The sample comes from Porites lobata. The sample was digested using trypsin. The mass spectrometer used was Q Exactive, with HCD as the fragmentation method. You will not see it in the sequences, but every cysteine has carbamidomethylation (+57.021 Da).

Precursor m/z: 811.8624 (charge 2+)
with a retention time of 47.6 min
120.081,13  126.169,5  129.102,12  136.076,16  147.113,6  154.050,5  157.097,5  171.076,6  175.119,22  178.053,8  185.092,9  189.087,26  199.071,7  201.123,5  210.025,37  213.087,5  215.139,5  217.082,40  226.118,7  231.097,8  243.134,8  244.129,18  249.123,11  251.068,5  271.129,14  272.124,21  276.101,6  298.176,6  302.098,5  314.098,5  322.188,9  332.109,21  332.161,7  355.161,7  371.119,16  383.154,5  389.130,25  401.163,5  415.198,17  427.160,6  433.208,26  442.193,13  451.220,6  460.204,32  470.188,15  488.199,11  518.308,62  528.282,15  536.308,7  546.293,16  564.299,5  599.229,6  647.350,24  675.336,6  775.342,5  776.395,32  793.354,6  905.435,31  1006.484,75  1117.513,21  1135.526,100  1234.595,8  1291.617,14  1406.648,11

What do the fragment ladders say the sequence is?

The precursor ion at m/z 811.8624 carries charge 2+, so its neutral mass is 1621.710 Da.

y series, C-terminal end first, starting from the mass of water plus a proton (19.018):
y1 175.119: +156.101 = R
y2 322.188: +147.069 = F
y4 518.308: +196.120 = possibly P + V
y5 647.350: +129.042 = E
y6 776.395: +129.045 = E
y7 905.435: +129.040 = E
y8 1006.484: +101.049 = T
y9 1135.526: +129.042 = E
y10 1234.595: +99.069 = V
y11 1291.617: +57.022 = G
y12 1406.648: +115.031 = D
Going from the last y ion to the whole peptide (MH+): 216.07 = possibly D + T, or E + S

b series, N-terminal residue first, counted from a proton (1.007):
b2 217.082: +216.075 = possibly D + T, or E + S
b3 332.109: +115.027 = D
b4 389.130: +57.021 = G
b5 488.199: +99.069 = V

These steps get as far as [216.075 Da]DGVETEEE[196.120 Da]FR, leaving the gaps open.

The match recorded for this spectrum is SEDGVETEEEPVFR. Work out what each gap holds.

216.075 = SE (calculated 216.075)
196.120 = PV (calculated 196.121)
Its calculated mass is 1621.711 Da, and the precursor gives 1621.710.

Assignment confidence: confident
Assigned peaks: F immonium 120.08; GV-CO internal 129.10; GV internal 157.10; y(1) 175.12; a(2) 189.09; b(2)-H2O 199.07; ET-H2O internal 213.09; b(2) 217.08; ET internal 231.10; DGV internal 272.12; EDG internal 302.10; b(3)-H2O 314.10; y(2) 322.19; b(3) 332.11; b(4)-H2O 371.12; b(4) 389.13; a(5) 460.20; b(5)-H2O 470.19; b(5) 488.20; y(4) 518.31; b(6)-H2O 599.23; y(5) 647.35; y(6) 776.40; y(7) 905.44; y(8) 1006.48; y(9)-H2O 1117.51; y(9) 1135.53; y(10) 1234.60; y(11) 1291.62; y(12) 1406.65